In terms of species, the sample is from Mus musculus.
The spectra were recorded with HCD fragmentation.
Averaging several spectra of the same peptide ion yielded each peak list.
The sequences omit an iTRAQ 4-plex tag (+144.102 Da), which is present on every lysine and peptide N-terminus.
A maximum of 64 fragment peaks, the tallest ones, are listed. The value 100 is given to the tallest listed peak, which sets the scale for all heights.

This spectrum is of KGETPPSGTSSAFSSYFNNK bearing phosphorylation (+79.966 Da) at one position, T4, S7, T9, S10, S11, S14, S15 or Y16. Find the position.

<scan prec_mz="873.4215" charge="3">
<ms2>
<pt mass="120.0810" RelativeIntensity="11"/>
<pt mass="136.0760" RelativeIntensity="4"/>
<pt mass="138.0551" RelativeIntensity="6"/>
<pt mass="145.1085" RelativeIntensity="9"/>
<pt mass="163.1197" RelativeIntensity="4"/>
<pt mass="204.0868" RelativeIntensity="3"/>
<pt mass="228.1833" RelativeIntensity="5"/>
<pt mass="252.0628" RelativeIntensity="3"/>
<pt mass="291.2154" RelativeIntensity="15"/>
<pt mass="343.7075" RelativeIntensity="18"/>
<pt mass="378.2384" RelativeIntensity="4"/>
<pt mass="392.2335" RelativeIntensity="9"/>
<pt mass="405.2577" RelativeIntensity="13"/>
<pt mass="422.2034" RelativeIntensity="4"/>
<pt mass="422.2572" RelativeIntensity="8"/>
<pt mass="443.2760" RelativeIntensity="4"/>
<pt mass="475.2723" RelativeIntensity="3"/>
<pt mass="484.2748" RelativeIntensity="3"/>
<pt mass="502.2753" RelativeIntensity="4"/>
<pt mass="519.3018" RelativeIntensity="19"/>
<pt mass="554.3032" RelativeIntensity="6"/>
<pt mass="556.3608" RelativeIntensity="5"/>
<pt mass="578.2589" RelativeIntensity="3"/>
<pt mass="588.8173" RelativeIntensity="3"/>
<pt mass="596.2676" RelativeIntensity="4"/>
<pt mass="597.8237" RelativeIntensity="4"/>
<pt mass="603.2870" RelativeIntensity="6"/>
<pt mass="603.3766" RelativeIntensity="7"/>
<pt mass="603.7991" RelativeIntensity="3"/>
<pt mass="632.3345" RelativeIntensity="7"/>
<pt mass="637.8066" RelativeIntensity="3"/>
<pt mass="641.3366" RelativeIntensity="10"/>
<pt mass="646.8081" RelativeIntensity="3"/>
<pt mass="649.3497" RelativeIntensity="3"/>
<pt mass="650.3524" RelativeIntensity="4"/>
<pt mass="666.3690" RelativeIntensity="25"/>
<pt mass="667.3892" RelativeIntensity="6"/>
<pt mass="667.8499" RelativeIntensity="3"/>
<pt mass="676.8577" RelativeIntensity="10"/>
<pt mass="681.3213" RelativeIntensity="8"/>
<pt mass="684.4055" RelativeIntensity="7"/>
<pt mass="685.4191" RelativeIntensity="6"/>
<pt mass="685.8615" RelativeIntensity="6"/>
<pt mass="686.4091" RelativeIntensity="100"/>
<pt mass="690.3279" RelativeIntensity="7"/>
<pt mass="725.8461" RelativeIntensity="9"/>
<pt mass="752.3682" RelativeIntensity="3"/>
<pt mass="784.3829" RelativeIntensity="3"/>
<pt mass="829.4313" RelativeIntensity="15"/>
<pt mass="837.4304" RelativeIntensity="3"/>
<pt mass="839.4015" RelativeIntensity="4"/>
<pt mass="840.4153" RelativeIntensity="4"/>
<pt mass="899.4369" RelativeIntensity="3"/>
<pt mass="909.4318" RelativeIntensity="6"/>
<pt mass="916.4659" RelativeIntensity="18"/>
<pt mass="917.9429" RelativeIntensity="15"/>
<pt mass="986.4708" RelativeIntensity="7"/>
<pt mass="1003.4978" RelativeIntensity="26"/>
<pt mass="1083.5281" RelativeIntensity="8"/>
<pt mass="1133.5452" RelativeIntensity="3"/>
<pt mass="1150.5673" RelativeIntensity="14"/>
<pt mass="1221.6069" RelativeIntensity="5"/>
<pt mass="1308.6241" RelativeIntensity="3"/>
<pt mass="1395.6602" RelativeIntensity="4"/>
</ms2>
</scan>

The position is T4, as in KGET(ph)PPSGTSSAFSSYFNNK. Compatible with b4 at 784.3829 and y16^2 at 917.9429: T4. Not compatible: S7. Fits T4, not T9: b4 at 784.3829 and y16^2 at 917.9429. The signal assigned to b4 at 784.3829, y16^2 at 917.9429 and y11 at 1395.6602 is compatible with T4 and not with S10.

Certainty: high
Annotated peaks: y1 = 291.2154, y2 = 405.2577, y3 = 519.3018, y4 = 666.3690, y5 = 829.4313, y6 = 916.4659, y7 = 1003.4978, y8 = 1150.5673, y9 = 1221.6069, y10 = 1308.6241, y11 = 1395.6602, y16^2 = 917.9429, b3 = 603.3766, b4 = 784.3829, y3-17 = 502.2753, y4-17 = 649.3497, y6-17 = 899.4369, y7-17 = 986.4708, y8-17 = 1133.5452, y16-17^2 = 909.4318, b4-98 = 686.4091, b4-98^2 = 343.7075, b5-98^2 = 392.2335, b7-98^2 = 484.2748, b10-18^2 = 646.8081, b11-18^2 = 690.3279, b12-98^2 = 685.8615, b12-18^2 = 725.8461, immonium F = 120.0810, immonium Y = 136.0760, intact tag = 145.1085